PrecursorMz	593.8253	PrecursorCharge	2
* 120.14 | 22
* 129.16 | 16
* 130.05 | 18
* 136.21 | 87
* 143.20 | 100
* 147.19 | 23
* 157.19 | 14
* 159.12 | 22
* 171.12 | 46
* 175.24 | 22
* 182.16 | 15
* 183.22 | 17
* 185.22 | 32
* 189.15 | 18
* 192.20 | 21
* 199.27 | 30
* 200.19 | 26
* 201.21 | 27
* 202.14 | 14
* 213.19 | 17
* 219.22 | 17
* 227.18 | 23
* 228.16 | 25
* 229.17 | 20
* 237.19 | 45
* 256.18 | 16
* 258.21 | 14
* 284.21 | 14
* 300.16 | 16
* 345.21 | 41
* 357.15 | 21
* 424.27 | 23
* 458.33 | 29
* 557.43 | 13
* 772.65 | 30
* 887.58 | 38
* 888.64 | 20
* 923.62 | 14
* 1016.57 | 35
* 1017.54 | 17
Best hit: AVEN[Deamidated]GGTVIGLR
Match probability: 99%
Mods: deamidation on N4
Elemental formula: C50H87N15O18
Mass error: +0.6 ppm
Matched intensity: 40%
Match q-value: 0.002
Source protein: Proteasome subunit alpha type (408986, A0A7M7R359)
Measured neutral mass: 1185.636 Da
Stretches of unproven order: A1-V2, G5-T7, G10-L11
Fragment annotation: 175.24 (y1), 345.21 (y3), 458.33 (y4), 557.43 (y5), 772.65 (y8), 887.58 (y9), 1016.57 (y10), 171.12 (b2), 300.16 (b3), 157.19 (y1-H2O), 143.20 (a2), 888.64 (y9 isotope), 1017.54 (y10 isotope)

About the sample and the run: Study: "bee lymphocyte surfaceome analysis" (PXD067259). Sample organism: Apis mellifera. Sample details: material: hemocytes; extract: cell-surface tryptic shaving peptides. Proteolytic enzyme: trypsin. MS/MS on Orbitrap Exploris 240, fragmentation by HCD. Fragment tolerance: 0.5 m/z.